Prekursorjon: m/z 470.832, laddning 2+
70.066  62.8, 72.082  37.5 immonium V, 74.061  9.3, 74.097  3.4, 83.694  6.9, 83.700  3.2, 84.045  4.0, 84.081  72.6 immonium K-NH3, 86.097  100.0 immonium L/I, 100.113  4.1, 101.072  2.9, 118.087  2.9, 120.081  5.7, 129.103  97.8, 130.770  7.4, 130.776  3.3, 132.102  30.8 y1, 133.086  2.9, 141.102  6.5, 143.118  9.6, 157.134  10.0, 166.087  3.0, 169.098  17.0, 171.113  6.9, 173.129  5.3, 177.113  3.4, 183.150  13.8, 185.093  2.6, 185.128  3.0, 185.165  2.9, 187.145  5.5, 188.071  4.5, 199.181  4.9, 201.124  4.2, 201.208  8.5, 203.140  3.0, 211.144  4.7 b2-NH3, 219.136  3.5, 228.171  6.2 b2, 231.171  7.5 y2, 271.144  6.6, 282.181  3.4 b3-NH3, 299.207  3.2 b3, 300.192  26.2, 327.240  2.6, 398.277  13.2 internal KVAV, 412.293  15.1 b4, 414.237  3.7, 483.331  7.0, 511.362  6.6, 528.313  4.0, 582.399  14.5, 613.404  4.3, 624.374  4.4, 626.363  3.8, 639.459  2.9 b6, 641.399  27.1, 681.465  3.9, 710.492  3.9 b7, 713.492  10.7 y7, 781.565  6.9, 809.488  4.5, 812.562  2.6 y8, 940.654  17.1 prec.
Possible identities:
  KVAIKVAVL (secure)
Mods: none
Formula: C45H85N11O10
Calculated monoisotopic mass: 939.6481 Da
Backbone bonds with an ion: 7 of 8
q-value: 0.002
Protein: Tumor necrosis factor alpha-induced protein 8-like protein 2 (TNFAIP8L2, Q6P589)
Taxon: Homo sapiens
Order taken from the database: K5-V6

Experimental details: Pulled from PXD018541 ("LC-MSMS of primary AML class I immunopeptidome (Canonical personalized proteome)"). The biological material was derived from Homo sapiens. Sample details: material: leukemic blasts; clinical group: acute myeloid leukemia; extract: MHC class I peptides. Protease: none. Which instrument? Q Exactive HF.